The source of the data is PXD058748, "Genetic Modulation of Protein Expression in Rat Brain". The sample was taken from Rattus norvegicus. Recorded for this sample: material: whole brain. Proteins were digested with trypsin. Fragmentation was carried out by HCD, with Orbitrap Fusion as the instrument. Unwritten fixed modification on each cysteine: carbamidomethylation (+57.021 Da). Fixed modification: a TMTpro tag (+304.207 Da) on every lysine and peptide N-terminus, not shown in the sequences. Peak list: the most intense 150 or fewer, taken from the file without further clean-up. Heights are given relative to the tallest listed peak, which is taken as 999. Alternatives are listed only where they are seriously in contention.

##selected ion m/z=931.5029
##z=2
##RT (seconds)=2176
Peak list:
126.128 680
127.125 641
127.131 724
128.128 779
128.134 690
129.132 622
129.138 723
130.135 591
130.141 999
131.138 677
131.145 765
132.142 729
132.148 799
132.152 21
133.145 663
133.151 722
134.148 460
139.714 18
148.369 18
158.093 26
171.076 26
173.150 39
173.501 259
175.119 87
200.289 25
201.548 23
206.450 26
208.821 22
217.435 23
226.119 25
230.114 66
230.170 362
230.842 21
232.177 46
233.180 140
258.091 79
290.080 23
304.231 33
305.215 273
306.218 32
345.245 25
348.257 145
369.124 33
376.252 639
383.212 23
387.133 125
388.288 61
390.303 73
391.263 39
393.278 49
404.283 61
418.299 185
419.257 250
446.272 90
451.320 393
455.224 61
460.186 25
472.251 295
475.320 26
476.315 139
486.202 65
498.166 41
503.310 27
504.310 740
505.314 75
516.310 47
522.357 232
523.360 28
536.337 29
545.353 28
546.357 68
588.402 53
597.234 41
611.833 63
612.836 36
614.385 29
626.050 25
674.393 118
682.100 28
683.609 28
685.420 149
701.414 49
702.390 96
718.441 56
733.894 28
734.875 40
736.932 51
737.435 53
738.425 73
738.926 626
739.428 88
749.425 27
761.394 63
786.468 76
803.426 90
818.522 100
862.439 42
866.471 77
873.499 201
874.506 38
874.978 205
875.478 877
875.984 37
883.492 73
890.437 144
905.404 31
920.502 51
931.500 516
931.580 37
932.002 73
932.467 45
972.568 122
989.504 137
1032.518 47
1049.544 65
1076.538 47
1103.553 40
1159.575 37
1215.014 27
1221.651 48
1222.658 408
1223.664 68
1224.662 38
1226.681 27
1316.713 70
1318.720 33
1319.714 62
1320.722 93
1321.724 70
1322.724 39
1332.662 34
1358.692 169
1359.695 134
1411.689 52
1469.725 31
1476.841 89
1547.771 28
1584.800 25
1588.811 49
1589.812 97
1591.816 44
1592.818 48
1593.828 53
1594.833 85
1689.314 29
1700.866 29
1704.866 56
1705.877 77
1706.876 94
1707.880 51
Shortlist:
  AQPCEVSTYAK - 0.99
Mods: only the fixed ones | Calculated mass: 1860.9901 Da | Precursor error: +0.6 ppm | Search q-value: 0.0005 | Neutral mass: 1860.991 Da
Peak assignments:
451.320: y1
522.357: y2
685.420: y3
786.468: y4
873.499: y5
972.568: y6
1358.692: y9
376.252: b1
504.310: b2
761.394: b4
890.437: b5
989.504: b6
1076.538: b7
1411.689: b10
1469.725: y10-NH3
734.875: y10-H2O^2
1159.575: b8-H2O
348.257: a1
476.315: a2
862.439: a5
931.500: precursor^2
369.124: internal PCE-H2O
387.133: internal PCE
486.202: internal PCEV
305.215: tag ion
126.128: tag reporter
127.125: tag reporter
127.131: tag reporter
128.128: tag reporter
128.134: tag reporter
129.132: tag reporter
129.138: tag reporter
130.135: tag reporter
130.141: tag reporter
131.138: tag reporter
131.145: tag reporter
132.142: tag reporter
132.148: tag reporter
132.152: tag reporter
133.145: tag reporter
133.151: tag reporter
134.148: tag reporter
306.218: tag ion 13C
505.314: b2 13C
523.360: y2 13C
874.506: y5 13C
932.002: precursor^2 13C
1359.695: y9 13C